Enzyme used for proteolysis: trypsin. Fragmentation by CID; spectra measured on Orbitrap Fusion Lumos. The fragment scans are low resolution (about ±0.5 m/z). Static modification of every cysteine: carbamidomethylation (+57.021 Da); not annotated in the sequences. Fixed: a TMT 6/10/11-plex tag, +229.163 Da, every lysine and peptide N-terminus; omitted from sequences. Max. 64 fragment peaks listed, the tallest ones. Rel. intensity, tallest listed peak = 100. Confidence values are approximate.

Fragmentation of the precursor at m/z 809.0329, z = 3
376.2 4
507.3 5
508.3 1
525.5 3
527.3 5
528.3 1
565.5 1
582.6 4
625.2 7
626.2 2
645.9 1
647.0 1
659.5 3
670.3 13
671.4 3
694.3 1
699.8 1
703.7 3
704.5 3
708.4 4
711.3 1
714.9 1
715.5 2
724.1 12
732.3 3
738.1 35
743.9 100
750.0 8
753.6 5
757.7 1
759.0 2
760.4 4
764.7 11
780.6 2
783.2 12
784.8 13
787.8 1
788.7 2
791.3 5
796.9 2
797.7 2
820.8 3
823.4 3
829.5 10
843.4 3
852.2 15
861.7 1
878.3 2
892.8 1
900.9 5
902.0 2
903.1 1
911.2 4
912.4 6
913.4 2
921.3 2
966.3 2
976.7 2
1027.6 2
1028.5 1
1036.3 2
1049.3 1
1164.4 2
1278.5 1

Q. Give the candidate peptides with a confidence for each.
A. S(+79.97)LDGAS(+79.97)VNENHEIYMK (99%)

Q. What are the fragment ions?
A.
y_1	376.2
y_2	507.3
y_3	670.3
y_4	783.2
y_5	912.4
y_9 2+	703.7
y_13 2+	900.9
b_3	625.2
y_12-H3PO4 2+	823.4
y_13-H3PO4 2+	852.2
y_15-H3PO4 2+	966.3
b_3-H3PO4	527.3
b_9-H3PO4	1164.4
b_10-H3PO4	1278.5
b_11-H3PO4 2+	708.4
b_13-H3PO4 2+	829.5
b_14-H3PO4 2+	911.2
b_15-H3PO4 2+	976.7
y_2 isotope	508.3
b_3-H3PO4 isotope	528.3
b_3 isotope	626.2
y_3 isotope	671.4
y_5 isotope	913.4